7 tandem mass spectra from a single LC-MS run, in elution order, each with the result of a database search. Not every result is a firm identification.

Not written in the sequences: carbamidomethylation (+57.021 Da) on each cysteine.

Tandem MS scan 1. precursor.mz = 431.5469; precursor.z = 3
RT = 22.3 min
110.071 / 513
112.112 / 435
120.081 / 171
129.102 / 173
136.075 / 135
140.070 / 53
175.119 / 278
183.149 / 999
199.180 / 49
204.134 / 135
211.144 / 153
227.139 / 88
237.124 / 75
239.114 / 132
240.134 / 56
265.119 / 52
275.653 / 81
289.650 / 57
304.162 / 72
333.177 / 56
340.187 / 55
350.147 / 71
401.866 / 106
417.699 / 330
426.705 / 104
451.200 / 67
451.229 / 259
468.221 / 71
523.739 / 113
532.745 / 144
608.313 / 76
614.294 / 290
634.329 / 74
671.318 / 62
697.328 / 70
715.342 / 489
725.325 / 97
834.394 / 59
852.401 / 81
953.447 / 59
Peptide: [+26.0157]-ALETHTYFER 85%
Modifications: an acetaldehyde adduct on the N-terminus
Annotated peaks:
110.071 / 513 immonium H
112.112 / 435 ?
120.081 / 171 immonium F
129.102 / 173 ?
136.075 / 135 immonium Y
140.070 / 53 ?
175.119 / 278 y1+
183.149 / 999 a2+
199.180 / 49 ?
204.134 / 135 ?
211.144 / 153 b2+
227.139 / 88 ?
237.124 / 75 internal TY-CO
239.114 / 132 internal TH
240.134 / 56 ?
265.119 / 52 internal TY
275.653 / 81 ?
289.650 / 57 b5++
304.162 / 72 y2+
333.177 / 56 ?
340.187 / 55 b3+
350.147 / 71 ?
401.866 / 106 ?
417.699 / 330 y6-H2O++
426.705 / 104 y6++
451.200 / 67 ?
451.229 / 259 y3+
468.221 / 71 y7-H2O++
523.739 / 113 ?
532.745 / 144 y8-H2O++
608.313 / 76 ?
614.294 / 290 y4+
634.329 / 74 ?
671.318 / 62 ?
697.328 / 70 y5-H2O+
715.342 / 489 y5+
725.325 / 97 ?
834.394 / 59 y6-H2O+
852.401 / 81 y6+
953.447 / 59 y7+

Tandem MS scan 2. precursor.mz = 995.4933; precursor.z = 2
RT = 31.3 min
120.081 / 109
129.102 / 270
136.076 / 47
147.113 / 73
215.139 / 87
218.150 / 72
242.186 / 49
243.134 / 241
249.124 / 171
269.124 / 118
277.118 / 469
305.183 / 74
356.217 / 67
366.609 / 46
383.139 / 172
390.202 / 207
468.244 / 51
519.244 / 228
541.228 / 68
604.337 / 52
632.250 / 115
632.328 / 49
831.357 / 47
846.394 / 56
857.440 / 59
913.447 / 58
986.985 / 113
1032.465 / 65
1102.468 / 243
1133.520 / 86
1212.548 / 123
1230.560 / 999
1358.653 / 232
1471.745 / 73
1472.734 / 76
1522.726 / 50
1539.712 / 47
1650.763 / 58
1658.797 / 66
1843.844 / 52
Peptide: FELELKPTGEVEQYSAK, carrying a sodium ion in place of a proton (+21.982 Da) at an undetermined site 90%
Annotated peaks:
120.081 / 109 immonium F
129.102 / 270 y1-H2O+
136.076 / 47 immonium Y
147.113 / 73 y1+
215.139 / 87 internal EL-CO
218.150 / 72 y2+
242.186 / 49 internal LK
243.134 / 241 internal EL
249.124 / 171 a2+
269.124 / 118 ?
277.118 / 469 b2+
305.183 / 74 y3+
356.217 / 67 internal LEL
366.609 / 46 ?
383.139 / 172 ?
390.202 / 207 b3+
468.244 / 51 y4+
519.244 / 228 b4+
541.228 / 68 ?
604.337 / 52 a5+
632.250 / 115 ?
632.328 / 49 b5+
831.357 / 47 ?
846.394 / 56 y7+
857.440 / 59 y15++
913.447 / 58 ?
986.985 / 113 parent-NH3++
1032.465 / 65 y9+
1102.468 / 243 ?
1133.520 / 86 ?
1212.548 / 123 y11-H2O+
1230.560 / 999 y11+
1358.653 / 232 y12+
1471.745 / 73 y13+
1472.734 / 76 ?
1522.726 / 50 b13+
1539.712 / 47 ?
1650.763 / 58 ?
1658.797 / 66 ?
1843.844 / 52 ?

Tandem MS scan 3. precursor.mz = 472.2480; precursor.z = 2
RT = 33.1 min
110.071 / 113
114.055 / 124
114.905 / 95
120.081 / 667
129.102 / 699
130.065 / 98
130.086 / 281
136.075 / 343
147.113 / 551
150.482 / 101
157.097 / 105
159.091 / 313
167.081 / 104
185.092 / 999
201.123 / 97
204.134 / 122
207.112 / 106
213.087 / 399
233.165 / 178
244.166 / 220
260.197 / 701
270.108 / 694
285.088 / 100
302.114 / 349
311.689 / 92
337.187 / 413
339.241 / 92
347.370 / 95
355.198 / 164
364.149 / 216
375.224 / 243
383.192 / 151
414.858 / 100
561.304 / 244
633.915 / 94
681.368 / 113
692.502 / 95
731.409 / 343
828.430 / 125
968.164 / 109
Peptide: [+26.0157]-ADGLWDLK 90%
Modifications: an acetaldehyde adduct on the N-terminus
Annotated peaks:
110.071 / 113 ?
114.055 / 124 ?
114.905 / 95 ?
120.081 / 667 ?
129.102 / 699 y1-H2O+
130.065 / 98 ?
130.086 / 281 y1-NH3+
136.075 / 343 ?
147.113 / 551 y1+
150.482 / 101 ?
157.097 / 105 ?
159.091 / 313 immonium W
167.081 / 104 ?
185.092 / 999 a2+
201.123 / 97 ?
204.134 / 122 ?
207.112 / 106 ?
213.087 / 399 b2+
233.165 / 178 ?
244.166 / 220 ?
260.197 / 701 y2+
270.108 / 694 b3+
285.088 / 100 ?
302.114 / 349 internal WD
311.689 / 92 ?
337.187 / 413 ?
339.241 / 92 ?
347.370 / 95 ?
355.198 / 164 a4+
364.149 / 216 ?
375.224 / 243 y3+
383.192 / 151 b4+
414.858 / 100 ?
561.304 / 244 y4+
633.915 / 94 ?
681.368 / 113 ?
692.502 / 95 ?
731.409 / 343 y6+
828.430 / 125 y7-H2O+
968.164 / 109 ?

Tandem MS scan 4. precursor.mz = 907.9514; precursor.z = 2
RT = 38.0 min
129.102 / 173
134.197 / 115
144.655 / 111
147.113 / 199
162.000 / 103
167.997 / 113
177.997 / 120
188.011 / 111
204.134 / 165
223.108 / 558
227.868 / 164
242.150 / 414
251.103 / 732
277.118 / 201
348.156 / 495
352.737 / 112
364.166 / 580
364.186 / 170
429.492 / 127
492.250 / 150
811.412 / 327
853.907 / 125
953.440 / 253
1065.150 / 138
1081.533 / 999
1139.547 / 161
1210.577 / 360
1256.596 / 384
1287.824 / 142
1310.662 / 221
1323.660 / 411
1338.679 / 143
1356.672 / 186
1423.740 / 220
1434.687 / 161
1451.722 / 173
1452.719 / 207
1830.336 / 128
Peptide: SYIQLEPVADTVICGK with a sodium ion in place of a proton (+21.982 Da); the site is not settled 90%
Annotated peaks:
129.102 / 173 y1-H2O+
134.197 / 115 ?
144.655 / 111 ?
147.113 / 199 y1+
162.000 / 103 ?
167.997 / 113 ?
177.997 / 120 ?
188.011 / 111 ?
204.134 / 165 y2+
223.108 / 558 a2+
227.868 / 164 ?
242.150 / 414 internal IQ
251.103 / 732 b2+
277.118 / 201 ?
348.156 / 495 ?
352.737 / 112 ?
364.166 / 580 y3+
364.186 / 170 b3+
429.492 / 127 ?
492.250 / 150 b4+
811.412 / 327 ?
853.907 / 125 ?
953.440 / 253 ?
1065.150 / 138 ?
1081.533 / 999 y10+
1139.547 / 161 ?
1210.577 / 360 y11+
1256.596 / 384 ?
1287.824 / 142 ?
1310.662 / 221 ?
1323.660 / 411 y12+
1338.679 / 143 ?
1356.672 / 186 ?
1423.740 / 220 a13+
1434.687 / 161 ?
1451.722 / 173 b13+
1452.719 / 207 b13+ isotope
1830.336 / 128 ?

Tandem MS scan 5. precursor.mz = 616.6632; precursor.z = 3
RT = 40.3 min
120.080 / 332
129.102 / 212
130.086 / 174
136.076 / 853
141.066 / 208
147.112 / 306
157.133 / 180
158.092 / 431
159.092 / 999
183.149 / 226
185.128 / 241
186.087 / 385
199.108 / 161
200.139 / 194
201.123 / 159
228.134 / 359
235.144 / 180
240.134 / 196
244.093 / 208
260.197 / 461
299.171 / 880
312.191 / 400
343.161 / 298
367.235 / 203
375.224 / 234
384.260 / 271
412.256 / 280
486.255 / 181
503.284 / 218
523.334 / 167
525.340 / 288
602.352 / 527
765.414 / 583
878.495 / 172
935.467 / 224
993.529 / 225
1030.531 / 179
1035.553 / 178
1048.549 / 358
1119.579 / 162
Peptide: IANILNSEDLYVQDLK 99%
Modifications: none | Termini: one end was not made by the enzyme
Annotated peaks:
120.080 / 332 ?
129.102 / 212 y1-H2O+
130.086 / 174 y1-NH3+
136.076 / 853 immonium Y
141.066 / 208 ?
147.112 / 306 y1+
157.133 / 180 a2+
158.092 / 431 internal AN-CO
159.092 / 999 ?
183.149 / 226 ?
185.128 / 241 b2+
186.087 / 385 internal AN
199.108 / 161 ?
200.139 / 194 internal NI-CO
201.123 / 159 ?
228.134 / 359 internal NI
235.144 / 180 ?
240.134 / 196 ?
244.093 / 208 internal QD
260.197 / 461 y2+
299.171 / 880 b3+
312.191 / 400 ?
343.161 / 298 internal VQD
367.235 / 203 ?
375.224 / 234 y3+
384.260 / 271 a4+
412.256 / 280 b4+
486.255 / 181 y4-NH3+
503.284 / 218 y4+
523.334 / 167 ?
525.340 / 288 b5+
602.352 / 527 y5+
765.414 / 583 y6+
878.495 / 172 y7+
935.467 / 224 ?
993.529 / 225 y8+
1030.531 / 179 ?
1035.553 / 178 ?
1048.549 / 358 ?
1119.579 / 162 ?

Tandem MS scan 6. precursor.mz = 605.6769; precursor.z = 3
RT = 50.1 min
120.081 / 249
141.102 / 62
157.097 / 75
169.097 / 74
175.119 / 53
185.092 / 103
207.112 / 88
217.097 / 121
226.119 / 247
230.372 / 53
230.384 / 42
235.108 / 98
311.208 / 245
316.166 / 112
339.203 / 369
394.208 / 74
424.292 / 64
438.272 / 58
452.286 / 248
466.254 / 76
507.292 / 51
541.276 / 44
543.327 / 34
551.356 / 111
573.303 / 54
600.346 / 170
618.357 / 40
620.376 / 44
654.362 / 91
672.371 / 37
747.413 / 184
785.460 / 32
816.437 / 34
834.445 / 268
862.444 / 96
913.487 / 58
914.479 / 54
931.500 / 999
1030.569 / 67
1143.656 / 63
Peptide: FSVPAGILVPSFGT[-18.0106]LTAR 45%; else FSVPAGILVPSFGTLT[-18.0106]AR 45%
Annotated peaks (best match):
120.081 / 249 immonium F
141.102 / 62 internal PA-CO
157.097 / 75 internal PS-CO
169.097 / 74 internal PA
175.119 / 53 y1+
185.092 / 103 internal PS
207.112 / 88 a2+
217.097 / 121 b2-H2O+
226.119 / 247 internal PAG
230.372 / 53 ?
230.384 / 42 ?
235.108 / 98 b2+
311.208 / 245 ?
316.166 / 112 b3-H2O+
339.203 / 369 internal PAGI
394.208 / 74 ?
424.292 / 64 ?
438.272 / 58 ?
452.286 / 248 internal PAGIL
466.254 / 76 y9++
507.292 / 51 ?
541.276 / 44 b6-H2O+
543.327 / 34 y5+
551.356 / 111 internal PAGILV
573.303 / 54 ?
600.346 / 170 y6+
618.357 / 40 ?
620.376 / 44 ?
654.362 / 91 b7-H2O+
672.371 / 37 b7+
747.413 / 184 y7+
785.460 / 32 b8+
816.437 / 34 y8-H2O+
834.445 / 268 y8+
862.444 / 96 ?
913.487 / 58 y9-H2O+
914.479 / 54 y9-NH3+
931.500 / 999 y9+
1030.569 / 67 y10+
1143.656 / 63 y11+

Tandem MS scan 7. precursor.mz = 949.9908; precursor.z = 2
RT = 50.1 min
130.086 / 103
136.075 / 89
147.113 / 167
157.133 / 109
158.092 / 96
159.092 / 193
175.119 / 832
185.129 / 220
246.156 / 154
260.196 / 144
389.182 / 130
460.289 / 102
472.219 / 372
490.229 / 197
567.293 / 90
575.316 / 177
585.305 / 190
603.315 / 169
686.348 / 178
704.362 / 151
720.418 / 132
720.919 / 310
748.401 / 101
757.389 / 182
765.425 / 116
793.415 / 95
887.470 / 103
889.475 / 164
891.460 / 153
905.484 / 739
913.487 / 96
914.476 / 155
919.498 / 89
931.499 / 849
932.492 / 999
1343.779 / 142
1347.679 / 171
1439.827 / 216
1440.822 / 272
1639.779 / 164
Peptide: unassigned

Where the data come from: Peptides were produced with trypsin as the protease. The mass spectrometer used for acquisition was Q Exactive.